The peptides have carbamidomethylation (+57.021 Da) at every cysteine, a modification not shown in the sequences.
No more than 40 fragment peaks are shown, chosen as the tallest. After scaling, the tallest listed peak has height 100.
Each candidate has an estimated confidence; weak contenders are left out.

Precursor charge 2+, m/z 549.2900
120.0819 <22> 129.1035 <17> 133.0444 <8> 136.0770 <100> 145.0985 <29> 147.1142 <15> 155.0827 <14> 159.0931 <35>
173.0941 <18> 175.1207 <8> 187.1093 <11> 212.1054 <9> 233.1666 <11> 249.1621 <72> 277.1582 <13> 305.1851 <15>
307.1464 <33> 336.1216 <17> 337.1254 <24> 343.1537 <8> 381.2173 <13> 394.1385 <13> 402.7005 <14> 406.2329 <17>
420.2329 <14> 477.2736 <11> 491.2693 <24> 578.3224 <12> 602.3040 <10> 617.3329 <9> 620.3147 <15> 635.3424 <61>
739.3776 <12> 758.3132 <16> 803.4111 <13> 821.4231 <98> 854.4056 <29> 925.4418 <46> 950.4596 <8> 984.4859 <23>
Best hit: IYWGTATTGK
How sure: near certain, 99%
Modified residues: none | Formula: C51H76N12O15 | Intensity explained: 64% | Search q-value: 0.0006 | Protein match: Tyrosine--tRNA ligase, cytoplasmic (YARS1, P54577) | Stretches of unproven order: T8-G9
Fragment assignments: y1 147.1142, y3 305.1851, y4 406.2329, y5 477.2736, y6 578.3224, y7 635.3424, y8 821.4231, y9 984.4859, b2 277.1582, y1-H2O 129.1035, y2-NH3 187.1093, y7-H2O 617.3329, y8-H2O 803.4111, y8-NH3++ 402.7005, a2 249.1621, int(TA-CO) 145.0985, int(TA-H2O) 155.0827, int(TA) 173.0941, imm(Y) 136.0770, imm(W) 159.0931

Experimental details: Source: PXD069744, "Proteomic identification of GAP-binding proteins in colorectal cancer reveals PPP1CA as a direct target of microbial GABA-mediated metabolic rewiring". Species of origin: Homo sapiens. Digestion: trypsin. Fragmentation by HCD; spectra measured on Orbitrap Fusion Lumos.